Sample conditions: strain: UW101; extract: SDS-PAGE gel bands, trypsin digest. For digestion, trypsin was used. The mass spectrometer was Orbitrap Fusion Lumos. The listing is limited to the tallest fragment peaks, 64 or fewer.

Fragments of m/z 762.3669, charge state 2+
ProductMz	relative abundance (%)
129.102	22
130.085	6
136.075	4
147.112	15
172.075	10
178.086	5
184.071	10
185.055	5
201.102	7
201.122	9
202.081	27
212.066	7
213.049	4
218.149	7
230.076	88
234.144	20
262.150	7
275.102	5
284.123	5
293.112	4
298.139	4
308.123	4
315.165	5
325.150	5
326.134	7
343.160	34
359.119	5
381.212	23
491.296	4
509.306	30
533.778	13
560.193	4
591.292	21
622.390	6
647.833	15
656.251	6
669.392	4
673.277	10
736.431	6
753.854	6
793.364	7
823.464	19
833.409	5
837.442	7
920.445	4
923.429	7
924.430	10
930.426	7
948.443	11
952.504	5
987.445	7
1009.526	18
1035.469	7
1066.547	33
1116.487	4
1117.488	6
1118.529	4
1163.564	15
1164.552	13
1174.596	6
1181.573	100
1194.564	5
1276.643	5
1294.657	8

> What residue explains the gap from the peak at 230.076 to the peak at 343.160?
The observed gap, 113.084, agrees with the residue mass of leucine or isoleucine (L/I), 113.084.

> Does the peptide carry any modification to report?
Yes, the peptide carries deamidation on N4.

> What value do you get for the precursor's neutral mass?
Result 1522.719 Da; calc: (m/z − 1.00728) × 2.

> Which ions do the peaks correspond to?
147.112 -> y1 +K, 234.144 -> y2 +S, 381.212 -> y3 +F, 509.306 -> y4 +K, 622.390 -> y5 +I, 736.431 -> y6 +N, 823.464 -> y7 +S, 952.504 -> y8 +E, 1009.526 -> y9 +G, 1066.547 -> y10 +G, 533.778 -> y10^2, 1181.573 -> y11 +N[+0.9840], 591.292 -> y11^2, 1294.657 -> y12 +L, 647.833 -> y12^2, 230.076 -> b2 +ND, 343.160 -> b3 +L, 129.102 -> y1-H2O, 130.085 -> y1-NH3, 491.296 -> y4-H2O, 1163.564 -> y11-H2O, 1164.552 -> y11-NH3, 1276.643 -> y12-H2O, 212.066 -> b2-H2O, 213.049 -> b2-NH3, 325.150 -> b3-H2O, 326.134 -> b3-NH3, 202.081 -> a2, 315.165 -> a3, 753.854 -> precursor-NH3^2, 359.119 -> N[+0.9840]GGE internal

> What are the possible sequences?
NDLN[+0.9840]GGESNIKFSK [0.99]

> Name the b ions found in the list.
b2 and b3.

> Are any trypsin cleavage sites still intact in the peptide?
Number missed: 1, directly after K11.